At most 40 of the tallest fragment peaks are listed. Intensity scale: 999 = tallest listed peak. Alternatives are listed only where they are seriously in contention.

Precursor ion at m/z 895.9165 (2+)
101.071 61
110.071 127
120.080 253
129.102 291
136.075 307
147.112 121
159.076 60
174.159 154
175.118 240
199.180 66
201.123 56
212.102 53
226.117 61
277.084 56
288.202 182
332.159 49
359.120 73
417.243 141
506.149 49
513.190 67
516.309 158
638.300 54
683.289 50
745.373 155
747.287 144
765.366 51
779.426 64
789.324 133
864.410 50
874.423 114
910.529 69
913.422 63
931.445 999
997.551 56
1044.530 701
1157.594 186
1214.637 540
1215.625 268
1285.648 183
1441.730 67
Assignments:
175.118 → y1
277.084 → internal EM[+15.9949]
288.202 → y2
359.120 → b4
417.243 → y3
506.149 → b5
513.190 → b6-CH4SO
516.309 → y4
745.373 → y6
747.287 → b8
874.423 → y7
913.422 → y8-H2O
931.445 → y8
1044.530 → y9
1157.594 → y10
1214.637 → y11
Likeliest peptide: DGGEM[+15.9949]AGLLGENDVEIR
Certainty: 99%
Elemental formula: C72H119N21O30S
Matched intensity: 59%
Backbone bonds with an ion: 12 of 16
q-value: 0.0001
Organism: Vibrio cholerae
Observed mass: 1789.818 Da
Order not shown by the fragments: D1-E4, N12-D13

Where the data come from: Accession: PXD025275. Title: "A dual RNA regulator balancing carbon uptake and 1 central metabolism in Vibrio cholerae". Taxon: Vibrio cholerae O1 biovar El Tor str. N16961. The protein sample was treated with trypsin for digestion. Fragmentation: HCD; instrument: Q Exactive Plus.